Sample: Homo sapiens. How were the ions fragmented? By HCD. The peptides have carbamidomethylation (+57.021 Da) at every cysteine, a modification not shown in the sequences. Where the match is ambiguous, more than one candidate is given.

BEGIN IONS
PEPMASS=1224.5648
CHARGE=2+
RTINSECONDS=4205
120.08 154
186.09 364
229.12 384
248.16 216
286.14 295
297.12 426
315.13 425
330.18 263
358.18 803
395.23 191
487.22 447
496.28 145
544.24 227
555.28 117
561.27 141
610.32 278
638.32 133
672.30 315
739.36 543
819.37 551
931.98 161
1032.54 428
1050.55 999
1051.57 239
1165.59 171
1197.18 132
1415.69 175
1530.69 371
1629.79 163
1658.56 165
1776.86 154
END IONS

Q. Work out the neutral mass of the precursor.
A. 2447.115 Da, the result of (m/z minus 1.00728) times 2.

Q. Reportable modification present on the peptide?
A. Yes, list cyclisation to pyroglutamate on the N-terminus.

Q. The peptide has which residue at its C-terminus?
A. Residue: lysine (K).

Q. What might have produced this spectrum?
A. (pyro)-QFVEGQFVDSYDPTIENTFTK (almost certain, 99%)

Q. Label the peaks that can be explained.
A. imm. F = 120.08; int GQ = 186.09; int VE = 229.12; y2 = 248.16; int VEG = 286.14; int EGQ-H2O = 297.12; int EGQ = 315.13; a3 = 330.18; b3 = 358.18; y3 = 395.23; b4 = 487.22; y4 = 496.28; b5 = 544.24; int PTIEN = 555.28; y5 = 610.32; b6 = 672.30; y6 = 739.36; b7 = 819.37; y9-H2O = 1032.54; y9 = 1050.55; y10 = 1165.59; y12 = 1415.69; y13 = 1530.69; y14 = 1629.79; y15 = 1776.86

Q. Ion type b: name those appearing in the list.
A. b3, b4, b5, b6 and b7.

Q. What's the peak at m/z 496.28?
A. m/z 496.28, ion y4, the last 4 residues (TFTK), charge 1+.

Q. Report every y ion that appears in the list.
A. y2, y3, y4, y5, y6, y9, y10, y12, y13, y14 and y15.